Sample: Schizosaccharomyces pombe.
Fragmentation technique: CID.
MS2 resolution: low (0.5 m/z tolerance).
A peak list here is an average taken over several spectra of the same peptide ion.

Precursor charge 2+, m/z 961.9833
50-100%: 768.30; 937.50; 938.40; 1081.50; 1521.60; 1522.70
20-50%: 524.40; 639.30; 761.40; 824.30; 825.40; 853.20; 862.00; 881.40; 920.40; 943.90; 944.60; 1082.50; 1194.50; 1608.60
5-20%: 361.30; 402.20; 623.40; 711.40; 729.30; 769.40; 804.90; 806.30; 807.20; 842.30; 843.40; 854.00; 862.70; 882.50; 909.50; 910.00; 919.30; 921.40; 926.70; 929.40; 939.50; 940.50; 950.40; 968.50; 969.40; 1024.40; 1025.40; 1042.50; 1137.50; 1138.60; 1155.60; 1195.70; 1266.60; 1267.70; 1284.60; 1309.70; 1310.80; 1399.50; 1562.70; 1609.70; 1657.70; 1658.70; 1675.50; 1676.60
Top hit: SLNSPDDLISLEDYITK
Confidence: almost certain, 99%
Modified residues: none | Molecular formula: C84H135N19O32 | Theoretical neutral mass: 1921.9521 Da | Explained intensity: 73% | Cleavages seen: 12 of 16 | Protein: Heat shock protein 90 homolog (swo1, P41887) | Protein's organism: Schizosaccharomyces pombe
Assigned peaks:
  361.30 y3
  402.20 b4
  524.40 y4
  639.30 y5
  711.40 b7-H2O
  729.30 b7
  761.40 y13++
  768.30 y6
  769.40 y6 isotope
  804.90 y14++
  824.30 b8-H2O
  842.30 b8
  862.00 y15++
  881.40 y7
  882.50 y7 isotope
  937.50 b9-H2O
  938.40 b9-NH3
  939.50 b9-NH3 isotope
  950.40 y8-H2O
  968.50 y8
  969.40 y8 isotope
  1024.40 b10-H2O
  1042.50 b10
  1081.50 y9
  1082.50 y9 isotope
  1137.50 b11-H2O
  1138.60 b11-H2O isotope
  1155.60 b11
  1194.50 y10
  1195.70 y10 isotope
  1266.60 b12-H2O
  1267.70 b12-H2O isotope
  1284.60 b12
  1309.70 y11
  1310.80 y11 isotope
  1399.50 b13
  1521.60 y13
  1522.70 y13 isotope
  1562.70 b14
  1608.60 y14
  1609.70 y14 isotope
  1657.70 b15-H2O